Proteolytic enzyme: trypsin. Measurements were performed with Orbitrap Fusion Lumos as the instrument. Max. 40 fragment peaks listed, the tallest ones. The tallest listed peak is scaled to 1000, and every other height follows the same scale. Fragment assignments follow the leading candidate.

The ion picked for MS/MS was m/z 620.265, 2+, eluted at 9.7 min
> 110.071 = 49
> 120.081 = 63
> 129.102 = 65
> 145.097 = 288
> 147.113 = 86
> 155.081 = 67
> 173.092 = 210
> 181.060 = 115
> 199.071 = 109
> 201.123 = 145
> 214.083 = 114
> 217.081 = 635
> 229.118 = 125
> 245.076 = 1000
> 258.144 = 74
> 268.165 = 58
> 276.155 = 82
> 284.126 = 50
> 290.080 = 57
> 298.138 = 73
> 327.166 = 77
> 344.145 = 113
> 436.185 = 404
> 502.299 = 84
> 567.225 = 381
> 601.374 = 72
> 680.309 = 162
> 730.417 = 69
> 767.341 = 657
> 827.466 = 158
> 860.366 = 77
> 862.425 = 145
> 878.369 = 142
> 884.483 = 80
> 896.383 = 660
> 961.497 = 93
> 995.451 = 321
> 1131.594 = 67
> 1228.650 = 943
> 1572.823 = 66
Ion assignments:
y1: 147.113
y2: 276.155
y3: 436.185
y4: 567.225
y5: 680.309
y6: 767.341
y7: 896.383
y8: 995.451
b2: 245.076
b3: 344.145
y1-H2O: 129.102
y2-H2O: 258.144
y7-H2O: 878.369
a2: 217.081
SL internal: 201.123
EV internal: 229.118
C(cam)E internal: 290.080
Proposed peptide: DEVESLMC(cam)EK, 0.99
Modified residues: carbamidomethylation on C8
Elemental formula: C49H82N12O21S2
Share of listed intensity explained: 62%
Bond coverage: 8 of 9
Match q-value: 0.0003
Another precursor seems to contribute: TALGSSLPGLVNQTDKEK, charge 3, m/z 620.00; its peaks: b2 173.092, y7 862.425, y8 961.497, y10 1131.594, y11 1228.650, y15 1572.823